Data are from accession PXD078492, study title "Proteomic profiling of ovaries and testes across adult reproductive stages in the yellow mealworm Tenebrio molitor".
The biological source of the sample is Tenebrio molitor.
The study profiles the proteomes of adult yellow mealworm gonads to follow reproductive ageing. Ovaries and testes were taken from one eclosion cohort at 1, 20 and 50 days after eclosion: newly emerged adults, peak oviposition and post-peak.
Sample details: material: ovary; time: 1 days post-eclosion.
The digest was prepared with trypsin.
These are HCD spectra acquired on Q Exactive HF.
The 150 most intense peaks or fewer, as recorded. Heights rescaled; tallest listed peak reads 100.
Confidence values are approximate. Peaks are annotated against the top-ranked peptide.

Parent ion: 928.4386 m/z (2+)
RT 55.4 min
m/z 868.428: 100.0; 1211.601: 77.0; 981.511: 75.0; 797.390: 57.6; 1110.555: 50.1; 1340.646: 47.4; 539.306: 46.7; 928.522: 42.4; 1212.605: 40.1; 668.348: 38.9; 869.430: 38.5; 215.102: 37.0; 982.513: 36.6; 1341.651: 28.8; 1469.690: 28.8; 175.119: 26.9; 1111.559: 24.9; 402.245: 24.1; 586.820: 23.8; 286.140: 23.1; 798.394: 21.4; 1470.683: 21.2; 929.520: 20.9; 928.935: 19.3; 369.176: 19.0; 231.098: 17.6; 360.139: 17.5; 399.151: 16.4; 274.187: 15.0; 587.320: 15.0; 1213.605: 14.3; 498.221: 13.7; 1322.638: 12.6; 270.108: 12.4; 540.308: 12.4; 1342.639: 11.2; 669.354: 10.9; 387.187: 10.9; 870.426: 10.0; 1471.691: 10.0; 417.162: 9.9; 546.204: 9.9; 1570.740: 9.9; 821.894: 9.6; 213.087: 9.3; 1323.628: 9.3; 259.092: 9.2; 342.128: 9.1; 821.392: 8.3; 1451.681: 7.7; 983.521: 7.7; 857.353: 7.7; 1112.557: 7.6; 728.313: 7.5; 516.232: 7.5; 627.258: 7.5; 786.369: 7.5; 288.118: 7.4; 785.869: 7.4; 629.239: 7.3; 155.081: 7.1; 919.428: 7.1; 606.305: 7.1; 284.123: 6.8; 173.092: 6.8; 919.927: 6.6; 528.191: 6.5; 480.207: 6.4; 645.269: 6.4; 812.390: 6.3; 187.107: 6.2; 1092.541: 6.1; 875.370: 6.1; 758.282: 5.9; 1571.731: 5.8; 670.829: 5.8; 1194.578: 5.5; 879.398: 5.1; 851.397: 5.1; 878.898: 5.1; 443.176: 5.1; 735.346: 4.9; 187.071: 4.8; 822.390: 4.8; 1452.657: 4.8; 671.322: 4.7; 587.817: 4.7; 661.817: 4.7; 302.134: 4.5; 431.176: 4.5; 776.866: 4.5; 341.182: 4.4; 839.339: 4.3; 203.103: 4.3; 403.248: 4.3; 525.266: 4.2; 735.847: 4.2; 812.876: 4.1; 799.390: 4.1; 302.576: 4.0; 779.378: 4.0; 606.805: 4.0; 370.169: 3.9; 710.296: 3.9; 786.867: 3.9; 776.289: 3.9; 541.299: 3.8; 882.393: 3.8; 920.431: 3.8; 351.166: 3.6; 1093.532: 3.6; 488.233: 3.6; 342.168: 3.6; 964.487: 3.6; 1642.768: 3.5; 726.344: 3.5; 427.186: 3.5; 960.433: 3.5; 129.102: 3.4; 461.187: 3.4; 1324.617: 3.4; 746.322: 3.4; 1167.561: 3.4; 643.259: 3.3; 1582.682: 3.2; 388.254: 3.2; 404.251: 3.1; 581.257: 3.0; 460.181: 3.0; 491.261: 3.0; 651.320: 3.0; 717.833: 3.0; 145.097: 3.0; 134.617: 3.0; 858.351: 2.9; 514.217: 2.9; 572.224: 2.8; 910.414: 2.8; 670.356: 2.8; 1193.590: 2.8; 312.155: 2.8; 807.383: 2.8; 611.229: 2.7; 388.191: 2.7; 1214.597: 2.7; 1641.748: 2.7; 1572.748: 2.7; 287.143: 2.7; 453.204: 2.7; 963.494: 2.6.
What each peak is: 175.119 [y1+ +R], 274.187 [y2+ +V], 402.245 [y3+ +Q], 539.306 [y4+ +H], 668.348 [y5+ +E], 797.390 [y6+ +E], 868.428 [y7+ +A], 981.511 [y8+ +L], 491.261 [y8++], 1110.555 [y9+ +E], 1211.601 [y10+ +T], 606.305 [y10++], 1340.646 [y11+ +E], 670.829 [y11++], 1469.690 [y12+ +E], 735.346 [y12++], 1570.740 [y13+ +T], 785.869 [y13++], 821.392 [y14++ +A], 878.898 [y15++ +D], 215.102 [b2+ +VD], 286.140 [b3+ +A], 387.187 [b4+ +T], 516.232 [b5+ +E], 645.269 [b6+ +E], 746.322 [b7+ +T], 875.370 [b8+ +E], 1582.682 [b14+], 651.320 [y5-NH3+], 779.378 [y6-H2O+], 851.397 [y7-NH3+], 963.494 [y8-H2O+], 964.487 [y8-NH3+], 1092.541 [y9-H2O+], 1193.590 [y10-H2O+], 1194.578 [y10-NH3+], 1322.638 [y11-H2O+], 661.817 [y11-H2O++], 1451.681 [y12-H2O+], 1452.657 [y12-NH3+], 726.344 [y12-H2O++], 776.866 [y13-H2O++], 812.390 [y14-H2O++], 812.876 [y14-NH3++], 369.176 [b4-H2O+], 498.221 [b5-H2O+], 627.258 [b6-H2O+], 728.313 [b7-H2O+], 857.353 [b8-H2O+], 187.107 [a2+], 488.233 [a5+], 919.428 [precursor-H2O++], 145.097 [internal AT-CO], 155.081 [internal AT-H2O], 173.092 [internal AT], 187.071 [internal DA], 203.103 [internal TE-CO], 213.087 [internal TE-H2O], 231.098 [internal TE], 259.092 [internal EE], 270.108 [internal DAT-H2O], 284.123 [internal ATE-H2O], 288.118 [internal DAT], 302.134 [internal ATE], 342.128 [internal TEE-H2O], 360.139 [internal TEE], 417.162 [internal DATE], 431.176 [internal ATEE], 461.187 [internal TEET], 287.143 [b3+ 13C], 388.191 [b4+ 13C], 403.248 [y3+ 13C], 540.308 [y4+ 13C], 606.805 [y10++ 13C], 669.354 [y5+ 13C], 670.356 [y5+ 13C2], 735.847 [y12++ 13C], 786.369 [y13++ 13C], 786.867 [y13++ 13C2], 798.394 [y6+ 13C], 821.894 [y14++ 13C], 822.390 [y14++ 13C2], 858.351 [b8-H2O+ 13C], 869.430 [y7+ 13C], 870.426 [y7+ 13C2], 879.398 [y15++ 13C], 919.927 [precursor-H2O++ 13C], 920.431 [precursor-H2O++ 13C2], 982.513 [y8+ 13C], 983.521 [y8+ 13C2], 1111.559 [y9+ 13C], 1112.557 [y9+ 13C2], 1212.605 [y10+ 13C], 1213.605 [y10+ 13C2], 1341.651 [y11+ 13C], 1470.683 [y12+ 13C], 1471.691 [y12+ 13C2], 1571.731 [y13+ 13C]
Best candidate: VDATEETELAEEHQVR - near certain
Mods: none
Chemical formula: C76H122N22O32
Precursor mass error: +1.7 ppm
Backbone bonds with an ion: 15 of 15
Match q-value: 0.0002
Protein's organism: Tenebrio molitor
Residues the ladder does not order: none